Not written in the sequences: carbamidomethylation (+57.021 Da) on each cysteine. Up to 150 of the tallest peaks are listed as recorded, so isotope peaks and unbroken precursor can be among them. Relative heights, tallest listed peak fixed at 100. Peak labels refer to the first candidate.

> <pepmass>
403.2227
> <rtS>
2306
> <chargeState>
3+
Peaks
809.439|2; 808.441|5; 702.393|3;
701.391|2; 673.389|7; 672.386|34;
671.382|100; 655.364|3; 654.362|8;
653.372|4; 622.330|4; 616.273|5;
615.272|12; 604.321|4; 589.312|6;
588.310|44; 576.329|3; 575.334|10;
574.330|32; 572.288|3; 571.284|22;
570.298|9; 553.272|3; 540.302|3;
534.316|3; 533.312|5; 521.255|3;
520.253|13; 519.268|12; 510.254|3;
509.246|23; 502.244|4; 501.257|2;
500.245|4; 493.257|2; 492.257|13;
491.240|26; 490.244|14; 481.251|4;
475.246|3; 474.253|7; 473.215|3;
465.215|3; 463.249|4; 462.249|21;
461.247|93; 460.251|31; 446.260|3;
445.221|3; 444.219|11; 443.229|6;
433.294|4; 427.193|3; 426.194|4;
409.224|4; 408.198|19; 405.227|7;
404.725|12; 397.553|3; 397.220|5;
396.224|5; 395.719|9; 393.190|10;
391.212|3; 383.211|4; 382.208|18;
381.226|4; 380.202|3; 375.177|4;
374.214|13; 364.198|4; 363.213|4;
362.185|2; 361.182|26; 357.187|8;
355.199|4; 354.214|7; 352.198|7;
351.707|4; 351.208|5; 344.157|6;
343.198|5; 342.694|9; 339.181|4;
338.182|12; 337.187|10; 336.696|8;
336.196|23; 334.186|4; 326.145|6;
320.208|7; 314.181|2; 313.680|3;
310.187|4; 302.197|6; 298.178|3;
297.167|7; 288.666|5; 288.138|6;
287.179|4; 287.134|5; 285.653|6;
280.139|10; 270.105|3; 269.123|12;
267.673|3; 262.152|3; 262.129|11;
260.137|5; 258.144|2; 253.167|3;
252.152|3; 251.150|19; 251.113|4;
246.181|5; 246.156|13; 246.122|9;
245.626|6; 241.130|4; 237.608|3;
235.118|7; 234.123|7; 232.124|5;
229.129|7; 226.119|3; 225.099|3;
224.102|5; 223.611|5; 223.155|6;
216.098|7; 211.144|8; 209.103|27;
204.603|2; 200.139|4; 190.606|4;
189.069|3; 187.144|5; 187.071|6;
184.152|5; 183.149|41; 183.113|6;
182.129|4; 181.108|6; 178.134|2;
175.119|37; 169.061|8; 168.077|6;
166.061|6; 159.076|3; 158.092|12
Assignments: y1 +R at 175.119; y2 +A at 246.156; y3 +Q at 374.214; y4 +S at 461.247; y5 +I at 574.330; y6 +P at 671.382; y6++ at 336.196; y7 +H at 808.441; y10++ +GTL at 540.302; b3 +QGT at 287.134; y2-NH3 at 229.129; y3-NH3 at 357.187; y4-NH3 at 444.219; y6-H2O at 653.372; y6-NH3 at 654.362; y7-H2O++ at 395.719; b2-H2O at 168.077; b2-NH3 at 169.061; b3-H2O at 269.123; b3-NH3 at 270.105; b4-H2O at 382.208; b5-H2O at 519.268; b5-NH3 at 520.253; b5-H2O++ at 260.137; a2 at 158.092; precursor-H2O+++ at 397.220; internal GT at 159.076; internal PI-CO at 183.149; internal PI at 211.144; internal SQ at 216.098; internal LH-CO at 223.155; internal HP at 235.118; internal LH at 251.150; internal PIS at 298.178; internal TLH-H2O at 334.186; internal TLH at 352.198; internal PI-CO iso1 at 184.152; internal LH iso1 at 252.152; y6++ iso1 at 336.696; b4-H2O iso1 at 383.211; y7-H2O++ iso1 at 396.224; precursor-H2O+++ iso1 at 397.553; y4-NH3 iso1 at 445.221; y4 iso1 at 462.249; y4 iso2 at 463.249; b5-NH3 iso1 at 521.255; y5 iso1 at 575.334; y6-NH3 iso1 at 655.364; y6 iso1 at 672.386; y6 iso2 at 673.389; y7 iso1 at 809.439
Top hit: QGTLHPISQAR (very high)
PTMs: none; Monoisotopic mass: 1206.6469 Da; Intensity explained: 50%; Backbone bonds with an ion: 9 of 10; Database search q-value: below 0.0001; Taxon: Ruegeria pomeroyi; Neutral mass: 1206.646 Da; Order taken from the database: G2-T3
Further peaks fit a co-eluting peptide: LRDDDTPMSR (3+), giving y2 at 262.152; y3 at 393.190; y4 at 490.244; b4 at 500.245; b5 at 615.272

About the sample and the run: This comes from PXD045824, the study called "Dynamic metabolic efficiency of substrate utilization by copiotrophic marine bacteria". The study's record names Alteromonas macleodii and Ruegeria pomeroyi DSS-3. Experimental condition: strain: DSS-3; material: cells; medium: acetate. For digestion, trypsin was used. Acquisition was done on Orbitrap Fusion.